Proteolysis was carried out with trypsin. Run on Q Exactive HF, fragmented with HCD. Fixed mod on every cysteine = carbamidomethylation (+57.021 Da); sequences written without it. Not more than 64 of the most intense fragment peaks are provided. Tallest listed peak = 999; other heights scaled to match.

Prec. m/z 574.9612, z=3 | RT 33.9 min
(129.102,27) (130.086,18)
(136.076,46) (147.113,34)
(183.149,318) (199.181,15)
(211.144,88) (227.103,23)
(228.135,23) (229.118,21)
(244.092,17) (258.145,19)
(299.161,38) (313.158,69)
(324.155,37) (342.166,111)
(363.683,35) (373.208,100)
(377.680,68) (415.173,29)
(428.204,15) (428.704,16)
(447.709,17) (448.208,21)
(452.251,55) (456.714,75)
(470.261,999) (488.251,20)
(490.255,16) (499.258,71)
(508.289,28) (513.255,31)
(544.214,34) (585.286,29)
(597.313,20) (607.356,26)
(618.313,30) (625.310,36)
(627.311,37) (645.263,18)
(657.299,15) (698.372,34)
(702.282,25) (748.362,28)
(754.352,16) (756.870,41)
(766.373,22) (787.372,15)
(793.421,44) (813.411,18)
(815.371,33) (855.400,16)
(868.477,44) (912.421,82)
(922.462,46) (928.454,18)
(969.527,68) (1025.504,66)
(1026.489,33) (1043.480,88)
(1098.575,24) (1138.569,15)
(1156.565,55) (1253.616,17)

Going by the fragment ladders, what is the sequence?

Precursor record: m/z 574.9612 | charge 3+ | neutral mass 1721.862 Da.

y ions read from the C-terminal end; the starting point is water plus a proton (19.018):
y1 147.113: +128.095 = K
y3 373.208: +226.095 = a gap that could be E + P
y4 470.261: +97.053 = P
y5 585.286: +115.025 = D
y6 698.372: +113.086 = L/I
y8 868.477: +170.105 = a gap that could be A + V, or G + L/I
y9 969.527: +101.050 = T
y10 1098.575: +129.048 = E
MH+ minus the last y ion: 624.29 = a gap, not read here

b ladder from the N-terminus, baseline proton = 1.007:
b2 211.144: +210.137 = a gap that could be L/I + P
b4 488.251: +277.107 = a gap that could be N + Y
b5 625.310: +137.059 = H
b6 754.352: +129.042 = E
b7 855.400: +101.048 = T
b8 912.421: +57.021 = G
b9 1025.504: +113.083 = L/I
b11 1253.616: +228.112 = a gap that could be D + L/I, or E + V, or M + P

These steps get as far as <gap 210.137><gap 277.107>HETGLLDP<gap 226.095>K, leaving the gaps open. L stands for leucine or isoleucine, which have the same mass.

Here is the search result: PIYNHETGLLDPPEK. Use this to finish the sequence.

210.137 = PI (calculated 210.137)
277.107 = YN (calculated 277.106)
226.095 = PE (calculated 226.095)
The peptide's calculated mass is 1721.862 Da.

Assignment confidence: 0.99
Fragment ions:
  129.102 y1-H2O
  130.086 y1-NH3
  136.076 immonium Y
  147.113 y1
  183.149 a2
  211.144 b2
  227.103 PE internal
  229.118 LD internal
  258.145 y2-H2O
  313.158 b5++
  324.155 PPE internal
  373.208 y3
  377.680 b6++
  415.173 YNH internal
  428.204 b7++
  428.704 b7++ iso1
  447.709 b8-H2O++
  452.251 y4-H2O
  456.714 b8++
  470.261 y4
  488.251 b4
  513.255 b9++
  544.214 YNHE internal
  585.286 y5
  597.313 a5
  618.313 y11++
  625.310 b5
  627.311 b11++
  698.372 y6
  748.362 y13-NH3++
  754.352 b6
  756.870 y13++
  813.411 y14++
  855.400 b7
  868.477 y8
  912.421 b8
  969.527 y9
  1025.504 b9
  1098.575 y10
  1253.616 b11